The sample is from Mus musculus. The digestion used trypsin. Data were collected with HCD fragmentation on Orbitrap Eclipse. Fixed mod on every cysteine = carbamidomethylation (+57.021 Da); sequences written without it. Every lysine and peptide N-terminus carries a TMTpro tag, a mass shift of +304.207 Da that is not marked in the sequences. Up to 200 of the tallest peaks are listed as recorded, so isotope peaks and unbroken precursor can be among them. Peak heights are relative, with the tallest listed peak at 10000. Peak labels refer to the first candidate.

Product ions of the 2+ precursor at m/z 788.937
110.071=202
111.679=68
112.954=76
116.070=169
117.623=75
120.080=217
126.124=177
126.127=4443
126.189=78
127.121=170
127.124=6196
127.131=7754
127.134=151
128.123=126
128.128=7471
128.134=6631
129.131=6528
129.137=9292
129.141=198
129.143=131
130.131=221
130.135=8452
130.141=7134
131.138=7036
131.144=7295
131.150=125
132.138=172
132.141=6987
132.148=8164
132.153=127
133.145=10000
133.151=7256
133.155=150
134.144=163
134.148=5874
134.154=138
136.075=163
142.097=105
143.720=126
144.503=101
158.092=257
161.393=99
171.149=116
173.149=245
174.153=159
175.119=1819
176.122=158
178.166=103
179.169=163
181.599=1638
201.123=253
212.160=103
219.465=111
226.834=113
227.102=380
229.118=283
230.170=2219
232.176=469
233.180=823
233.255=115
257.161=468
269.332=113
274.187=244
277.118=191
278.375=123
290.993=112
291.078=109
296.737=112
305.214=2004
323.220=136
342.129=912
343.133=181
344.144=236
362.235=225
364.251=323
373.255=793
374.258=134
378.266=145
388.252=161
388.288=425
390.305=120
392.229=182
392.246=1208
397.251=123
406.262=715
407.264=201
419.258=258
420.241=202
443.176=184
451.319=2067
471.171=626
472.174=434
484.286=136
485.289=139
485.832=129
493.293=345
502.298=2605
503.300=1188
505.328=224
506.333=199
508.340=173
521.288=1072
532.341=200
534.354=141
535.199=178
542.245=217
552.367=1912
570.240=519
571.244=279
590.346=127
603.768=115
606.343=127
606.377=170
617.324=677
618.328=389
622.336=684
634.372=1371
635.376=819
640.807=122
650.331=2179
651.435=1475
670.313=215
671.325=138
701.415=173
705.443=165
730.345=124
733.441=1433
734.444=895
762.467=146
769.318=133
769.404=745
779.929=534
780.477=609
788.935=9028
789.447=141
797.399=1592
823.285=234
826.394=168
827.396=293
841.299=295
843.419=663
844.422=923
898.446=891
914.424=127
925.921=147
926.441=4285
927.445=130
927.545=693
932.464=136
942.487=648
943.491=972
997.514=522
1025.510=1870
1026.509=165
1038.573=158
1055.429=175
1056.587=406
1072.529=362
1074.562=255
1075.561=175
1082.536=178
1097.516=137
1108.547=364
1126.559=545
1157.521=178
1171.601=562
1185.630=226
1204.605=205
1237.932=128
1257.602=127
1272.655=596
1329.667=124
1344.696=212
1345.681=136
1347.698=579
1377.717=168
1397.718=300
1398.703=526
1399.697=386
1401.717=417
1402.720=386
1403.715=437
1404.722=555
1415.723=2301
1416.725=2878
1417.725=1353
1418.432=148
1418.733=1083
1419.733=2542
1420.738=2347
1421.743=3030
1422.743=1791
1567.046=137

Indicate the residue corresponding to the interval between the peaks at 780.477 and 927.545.
Observed difference: 147.068. Matching residue: phenylalanine (F). Residue mass: 147.068.

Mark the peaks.
mz,ion
451.32,y1+
552.37,y2+
651.44,y3+
780.48,y4+
927.55,y5+
1056.59,y6+
1185.63,y7+
392.25,b1+
521.29,b2+
650.33,b3+
797.40,b4+
926.44,b5+
1025.51,b6+
1126.56,b7+
534.35,y2-H2O+
762.47,y4-H2O+
1038.57,y6-H2O+
1108.55,b7-H2O+
364.25,a1+
493.29,a2+
622.34,a3+
769.40,a4+
898.45,a5+
997.51,a6+
779.93,p-H2O++
788.94,p++
535.20,internal EEFE
120.08,imm(F)
305.21,intact tag
126.12,reporter
126.13,reporter
127.12,reporter
127.12,reporter
127.13,reporter
127.13,reporter
128.12,reporter
128.13,reporter
128.13,reporter
129.13,reporter
129.14,reporter
129.14,reporter
129.14,reporter
130.13,reporter
130.14,reporter
130.14,reporter
131.14,reporter
131.14,reporter
131.15,reporter
132.14,reporter
132.14,reporter
132.15,reporter
132.15,reporter
133.15,reporter
133.15,reporter
133.16,reporter
134.14,reporter
134.15,reporter
134.15,reporter
927.45,b5+ isotope
1026.51,b6+ isotope

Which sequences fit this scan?
SEEFEVTK
Confidence: very strong, 99%
Likely co-fragmented peptide: TVEVPEDEVVR, charge 2, m/z 788.43; its peaks: y1+ 175.12, y2+ 274.19, y3+ 373.26, y4+ 502.30, b2+ 505.33, y5+ 617.32, b3+ 634.37, b4+ 733.44, y7+ 843.42, y8+ 942.49, b7+ 1074.56